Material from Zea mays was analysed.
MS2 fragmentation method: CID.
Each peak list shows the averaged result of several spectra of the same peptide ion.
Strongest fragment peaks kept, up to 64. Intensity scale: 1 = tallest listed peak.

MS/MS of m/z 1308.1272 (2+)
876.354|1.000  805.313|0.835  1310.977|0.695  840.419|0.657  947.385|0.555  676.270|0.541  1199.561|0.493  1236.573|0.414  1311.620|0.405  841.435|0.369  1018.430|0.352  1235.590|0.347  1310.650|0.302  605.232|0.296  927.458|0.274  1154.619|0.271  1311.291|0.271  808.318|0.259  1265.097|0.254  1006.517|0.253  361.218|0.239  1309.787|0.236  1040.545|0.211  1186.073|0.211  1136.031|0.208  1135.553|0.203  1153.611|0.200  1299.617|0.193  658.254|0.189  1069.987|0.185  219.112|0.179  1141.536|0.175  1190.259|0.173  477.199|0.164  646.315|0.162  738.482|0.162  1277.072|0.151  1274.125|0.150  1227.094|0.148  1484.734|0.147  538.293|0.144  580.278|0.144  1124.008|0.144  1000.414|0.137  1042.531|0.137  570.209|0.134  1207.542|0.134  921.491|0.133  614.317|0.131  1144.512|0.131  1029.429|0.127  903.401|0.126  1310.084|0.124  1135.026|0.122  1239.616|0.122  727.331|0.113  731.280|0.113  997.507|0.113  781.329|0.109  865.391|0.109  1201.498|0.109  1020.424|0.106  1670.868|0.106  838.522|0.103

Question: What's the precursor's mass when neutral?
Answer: By the relation M = (m/z − 1.00728) × 2, M is 2614.240 Da.

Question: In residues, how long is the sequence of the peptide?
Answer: Residues: 24.

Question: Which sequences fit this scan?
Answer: HVSQQFISLLDSEIAAAEAEEEAQ 0.99

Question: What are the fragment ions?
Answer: y8 at 876.354; y7 at 805.313; b7 at 840.419; y9 at 947.385; y6 at 676.270; b22++ at 1199.561; b7 13C at 841.435; y10 at 1018.430; y5 at 605.232; b8 at 927.458; b10 13C at 1154.619; b9 at 1040.545; b10 at 1153.611; p-NH3++ at 1299.617; y6-H2O at 658.254; b13 at 1484.734; b5 at 580.278; y10-H2O at 1000.414; b21++ at 1135.026; b6 at 727.331; b19-NH3++ at 997.507

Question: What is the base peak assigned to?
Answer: The peak at m/z 876.354 is the ion y8, which here means the last 8 residues (AEAEEEAQ), charge 1+.